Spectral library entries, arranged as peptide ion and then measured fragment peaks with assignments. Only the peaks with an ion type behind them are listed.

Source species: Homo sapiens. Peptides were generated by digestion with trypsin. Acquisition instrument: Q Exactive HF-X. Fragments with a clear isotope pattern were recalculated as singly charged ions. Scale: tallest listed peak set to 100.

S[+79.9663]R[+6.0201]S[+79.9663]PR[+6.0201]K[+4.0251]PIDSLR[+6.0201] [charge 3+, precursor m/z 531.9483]
381.256/15 = y3
392.302/3 = int(PR[+6.0201]K[+4.0251])
399.149/26 = b3-98
496.281/4 = y4
540.850/3 = y9-17^2
609.371/6 = y5
658.324/9 = b5-98
706.420/36 = y6
717.469/3 = int(PR[+6.0201]K[+4.0251]PID)
790.442/17 = b6-98
838.541/9 = y7
1097.715/100 = y9
1115.610/7 = b9-98
1166.745/5 = y10-98
1328.856/3 = y11-98
1426.827/3 = y11
Estimated probability: 0.99